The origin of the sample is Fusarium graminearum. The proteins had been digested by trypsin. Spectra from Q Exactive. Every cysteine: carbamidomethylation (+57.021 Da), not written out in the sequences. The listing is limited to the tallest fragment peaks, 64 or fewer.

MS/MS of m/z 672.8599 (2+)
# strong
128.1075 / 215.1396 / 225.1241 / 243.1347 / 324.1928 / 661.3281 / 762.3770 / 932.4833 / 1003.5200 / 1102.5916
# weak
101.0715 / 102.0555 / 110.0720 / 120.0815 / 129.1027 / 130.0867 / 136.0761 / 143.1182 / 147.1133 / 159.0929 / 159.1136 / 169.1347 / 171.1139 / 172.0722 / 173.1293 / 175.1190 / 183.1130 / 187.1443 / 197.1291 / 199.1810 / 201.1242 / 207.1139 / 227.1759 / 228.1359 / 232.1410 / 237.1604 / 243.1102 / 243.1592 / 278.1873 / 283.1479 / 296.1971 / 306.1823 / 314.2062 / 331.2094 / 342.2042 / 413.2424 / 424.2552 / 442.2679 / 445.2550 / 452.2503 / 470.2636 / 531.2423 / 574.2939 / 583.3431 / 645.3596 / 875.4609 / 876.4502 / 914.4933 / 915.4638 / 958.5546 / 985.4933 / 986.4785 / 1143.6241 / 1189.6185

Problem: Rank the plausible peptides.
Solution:
#1 (ac)-ISVAGITSENVGR | probable, 85%

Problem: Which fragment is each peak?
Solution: {"y1": 175.1190, "y2": 232.1410, "y3": 331.2094, "y4": 445.2550, "y5": 574.2939, "y6": 661.3281, "y7": 762.3770, "y8": 875.4609, "y9": 932.4833, "y10": 1003.5200, "y11": 1102.5916, "y12": 1189.6185, "b2": 243.1347, "b3": 342.2042, "b4": 413.2424, "b5": 470.2636, "b6": 583.3431, "y9-NH3": 915.4638, "b2-H2O": 225.1241, "b3-H2O": 324.1928, "b5-H2O": 452.2503, "a1": 128.1075, "a2": 215.1396, "a3": 314.2062, "a5": 442.2679, "internal-VA-CO": 143.1182, "internal-VA": 171.1139, "internal-VAG": 228.1359, "imm. E": 102.0555}